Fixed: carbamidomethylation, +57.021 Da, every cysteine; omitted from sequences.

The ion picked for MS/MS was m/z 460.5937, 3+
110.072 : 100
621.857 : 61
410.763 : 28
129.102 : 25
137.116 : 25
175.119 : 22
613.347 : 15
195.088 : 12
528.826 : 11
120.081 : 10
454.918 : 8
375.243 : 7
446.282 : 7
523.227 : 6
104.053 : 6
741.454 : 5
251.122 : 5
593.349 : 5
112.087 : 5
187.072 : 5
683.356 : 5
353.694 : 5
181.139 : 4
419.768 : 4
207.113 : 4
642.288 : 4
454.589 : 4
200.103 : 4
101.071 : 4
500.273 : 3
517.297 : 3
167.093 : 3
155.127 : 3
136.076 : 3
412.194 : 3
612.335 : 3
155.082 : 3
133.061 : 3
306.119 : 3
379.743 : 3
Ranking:
1. HGEAQVKIWRR (confidence 99%)
Modifications: none
Chemical formula: C61H98N22O15
Calculated mass: 1378.7582 Da
Bonds covered: 7 of 10
Order taken from the database: A4-Q5, K7-I8, W9-R10
Fragment annotation:
mz,ion
175.119,y1
517.297,y3
379.743,y5^2
528.826,y8^2
593.349,y9^2
621.857,y10^2
195.088,b2
523.227,b5
500.273,y3-17
741.454,y5-17
306.119,b3-18
167.093,a2
454.589,prec-18^3
454.918,prec-17^3
187.072,int. GE
200.103,int. AQ
101.071,Q immonium
110.072,H immonium
112.087,R-17 immonium

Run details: The biological material was derived from Homo sapiens. Proteins were proteolysed with trypsin. Fragmentation: HCD.